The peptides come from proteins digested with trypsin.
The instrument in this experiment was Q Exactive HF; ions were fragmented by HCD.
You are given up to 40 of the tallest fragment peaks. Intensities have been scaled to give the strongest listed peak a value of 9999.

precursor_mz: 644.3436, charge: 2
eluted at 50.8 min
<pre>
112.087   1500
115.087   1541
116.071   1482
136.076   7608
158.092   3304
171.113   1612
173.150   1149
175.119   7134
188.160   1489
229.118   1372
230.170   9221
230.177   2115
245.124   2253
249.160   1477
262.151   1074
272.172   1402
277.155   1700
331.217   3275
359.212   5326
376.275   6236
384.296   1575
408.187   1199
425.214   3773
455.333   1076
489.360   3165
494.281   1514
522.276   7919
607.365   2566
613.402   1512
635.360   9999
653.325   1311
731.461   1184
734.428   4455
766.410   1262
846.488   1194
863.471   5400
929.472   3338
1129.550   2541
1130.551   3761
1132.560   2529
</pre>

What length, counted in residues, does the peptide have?
A total of 8 residues.

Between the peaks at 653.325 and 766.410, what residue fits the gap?
That is a gap of 113.085, so it matches leucine or isoleucine (L/I) (residue mass 113.084).

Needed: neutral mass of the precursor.
M = (m/z − 1.00728) × 2 = 1286.673 Da.

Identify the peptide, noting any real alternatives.
(+229.16)-EYIVEYSR (99%)

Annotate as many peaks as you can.
175.119 = y(1) +R; 262.151 = y(2) +S; 425.214 = y(3) +Y; 653.325 = y(5) +VE; 766.410 = y(6) +I; 929.472 = y(7) +Y; 359.212 = b(1) +(+229.16)-E; 522.276 = b(2) +Y; 635.360 = b(3) +I; 734.428 = b(4) +V; 863.471 = b(5) +E; 158.092 = y(1)-NH3; 245.124 = y(2)-NH3; 408.187 = y(3)-NH3; 331.217 = a(1); 494.281 = a(2); 607.365 = a(3); 229.118 = int VE; 249.160 = int YI-CO; 277.155 = int YI; 112.087 = Imm-R-NH3; 136.076 = Imm-Y; 230.170 = whole tag

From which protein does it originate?
Sortilin-related receptor (SORL1, Q92673), residues 1685 to 1692.

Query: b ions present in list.
b1, b2, b3, b4 and b5.

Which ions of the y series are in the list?
y1, y2, y3, y5, y6 and y7.